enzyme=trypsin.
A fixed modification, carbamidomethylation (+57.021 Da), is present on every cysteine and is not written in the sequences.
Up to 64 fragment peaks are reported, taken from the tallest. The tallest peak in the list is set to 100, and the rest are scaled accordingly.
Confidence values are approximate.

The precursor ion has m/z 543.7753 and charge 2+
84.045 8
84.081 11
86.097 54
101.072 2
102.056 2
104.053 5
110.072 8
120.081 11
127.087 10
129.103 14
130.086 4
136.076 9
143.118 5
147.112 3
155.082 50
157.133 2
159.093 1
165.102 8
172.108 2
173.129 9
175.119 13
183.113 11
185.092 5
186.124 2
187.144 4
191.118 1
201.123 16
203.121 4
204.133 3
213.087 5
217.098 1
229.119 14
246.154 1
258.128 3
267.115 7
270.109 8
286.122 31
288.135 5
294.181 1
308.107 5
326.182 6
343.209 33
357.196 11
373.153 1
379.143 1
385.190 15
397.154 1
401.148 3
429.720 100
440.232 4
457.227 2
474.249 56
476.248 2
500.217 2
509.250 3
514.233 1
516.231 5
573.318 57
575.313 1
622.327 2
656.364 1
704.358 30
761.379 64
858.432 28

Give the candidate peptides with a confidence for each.
- IDPGMVMPAR (prob. 0.99)

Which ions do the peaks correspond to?
- 86.10: L/I immonium
- 104.05: M immonium
- 127.09: internal PG-CO
- 155.08: internal PG
- 175.12: y1
- 185.09: internal DP-CO
- 201.12: a2
- 213.09: internal DP
- 229.12: b2
- 246.15: y2
- 270.11: internal DPG
- 286.12: internal PGM
- 288.14: internal GMV
- 326.18: y3-NH3
- 343.21: y3
- 385.19: internal PGMV
- 401.15: internal DPGM
- 429.72: y8^2+
- 457.23: y4-NH3
- 474.25: y4
- 514.23: b5
- 516.23: internal PGMVM
- 573.32: y5
- 704.36: y6
- 761.38: y7
- 858.43: y8

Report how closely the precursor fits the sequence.
Theoretical m/z = 543.7754, thus error = -0.1 ppm.